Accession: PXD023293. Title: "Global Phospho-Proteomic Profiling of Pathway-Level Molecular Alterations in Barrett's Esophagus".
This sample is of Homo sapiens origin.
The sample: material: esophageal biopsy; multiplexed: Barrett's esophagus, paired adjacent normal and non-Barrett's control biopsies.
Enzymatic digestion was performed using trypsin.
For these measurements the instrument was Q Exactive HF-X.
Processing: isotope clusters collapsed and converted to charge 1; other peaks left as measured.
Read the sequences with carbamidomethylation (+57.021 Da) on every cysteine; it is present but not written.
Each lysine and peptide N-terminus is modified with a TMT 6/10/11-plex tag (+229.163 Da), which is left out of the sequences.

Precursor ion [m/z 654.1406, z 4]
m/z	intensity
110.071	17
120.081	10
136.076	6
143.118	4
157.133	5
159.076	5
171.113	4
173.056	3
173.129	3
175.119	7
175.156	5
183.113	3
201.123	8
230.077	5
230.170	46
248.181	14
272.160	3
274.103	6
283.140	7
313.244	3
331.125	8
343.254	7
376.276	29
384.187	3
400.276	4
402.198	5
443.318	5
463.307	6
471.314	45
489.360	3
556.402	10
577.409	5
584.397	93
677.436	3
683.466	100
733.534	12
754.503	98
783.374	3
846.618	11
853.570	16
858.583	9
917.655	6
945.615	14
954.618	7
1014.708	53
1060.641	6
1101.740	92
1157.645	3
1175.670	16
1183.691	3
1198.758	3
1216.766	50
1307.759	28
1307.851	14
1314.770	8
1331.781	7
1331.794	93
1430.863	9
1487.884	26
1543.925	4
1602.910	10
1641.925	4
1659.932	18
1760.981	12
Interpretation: LGAIVAVTGDGVN(+0.98)DSPALKK
Confidence in the match: firm
PTMs: deamidation on N13 | Mass error: -0.9 ppm | Intensity explained: 82% | Bond coverage: 19 of 19 | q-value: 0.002 | Protein match: Potassium-transporting ATPase alpha chain 1 (ATP4A, P20648) | Taxon: Homo sapiens | Precursor neutral mass: 2612.533 Da
Matched peaks: 683.47: b5; 754.50: b6; 584.40: b4; 1331.79: y8; 1101.74: y6; 1014.71: y5; 1216.77: y7; 230.17: intact tag; 471.31: b3; 376.28: y1; 1487.88: y10; 1659.93: y12; 853.57: b7; 733.53: y2; 1760.98: y13; 846.62: y3; 556.40: a4; 1602.91: y11; 1430.86: y9; 1314.77: y8-NH3; 331.13: TGDG internal; 201.12: VT internal; 954.62: b8; 343.25: b1; 917.66: y4; 274.10: TGD internal; 159.08: TG internal; 443.32: a3; 230.08: GDG internal; 143.12: VA-CO internal; 400.28: b2; 171.11: VA internal; 1641.93: y12-H2O; 1198.76: y7-H2O; 183.11: VT-H2O internal; 1183.69: b11; 272.16: AVT internal; 173.06: GD internal; 173.13: VT-CO internal